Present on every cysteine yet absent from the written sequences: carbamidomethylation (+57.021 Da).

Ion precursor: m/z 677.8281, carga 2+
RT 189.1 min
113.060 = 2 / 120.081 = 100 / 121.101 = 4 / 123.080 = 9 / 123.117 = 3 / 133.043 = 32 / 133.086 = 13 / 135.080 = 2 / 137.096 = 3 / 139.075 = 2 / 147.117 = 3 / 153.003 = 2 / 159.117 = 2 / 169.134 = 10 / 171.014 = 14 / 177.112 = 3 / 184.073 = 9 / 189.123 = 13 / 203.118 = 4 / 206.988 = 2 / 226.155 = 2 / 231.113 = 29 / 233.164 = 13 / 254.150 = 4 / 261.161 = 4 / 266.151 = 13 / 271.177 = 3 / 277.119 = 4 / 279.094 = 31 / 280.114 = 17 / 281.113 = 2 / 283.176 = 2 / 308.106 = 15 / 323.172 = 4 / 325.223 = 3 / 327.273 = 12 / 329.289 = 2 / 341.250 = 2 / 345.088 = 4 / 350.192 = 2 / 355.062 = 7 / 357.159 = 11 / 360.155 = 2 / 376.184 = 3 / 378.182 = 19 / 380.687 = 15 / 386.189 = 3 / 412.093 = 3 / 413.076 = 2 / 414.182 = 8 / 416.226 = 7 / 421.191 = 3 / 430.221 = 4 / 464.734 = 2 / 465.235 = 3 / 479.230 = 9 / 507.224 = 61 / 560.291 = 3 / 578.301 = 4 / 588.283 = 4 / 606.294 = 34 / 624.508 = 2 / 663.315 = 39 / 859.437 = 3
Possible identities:
- (+26)-FGFEVGPVCFLG (probable, 90%)
Calculated mass: 1353.6427 Da | Bonds covered: 7 of 11 | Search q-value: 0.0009 | From protein: Collagen alpha-1(XI) chain (COL11A1, P12107) | Species: Homo sapiens | Stretches of unproven order: F1-G2, P7-V8, C9-F10, L11-G12
Peak assignments:
ion	m/z
imm(F)	120.081
imm(C(cam))	133.043
y2	189.123
a2	203.118
b2	231.113
int FL-CO	233.164
int VGP	254.150
int FL	261.161
int FE	277.119
int CF-CO	280.114
int CF	308.106
int PVC	357.159
b3	378.182
int GPVC	414.182
int CFL	421.191
a4	479.230
b4	507.224
a5	578.301
b5-H2O	588.283
b5	606.294
b6	663.315
b8	859.437

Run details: The sample under study is from Homo sapiens. The sample: strain: LN308 glioblastoma cell line; material: conditioned medium (secretome); medium: serum-free DMEM; extract: ethanol-precipitated proteins, tryptic digest. Digest: trypsin. Peptides were fragmented with HCD and the spectra were recorded on Q Exactive.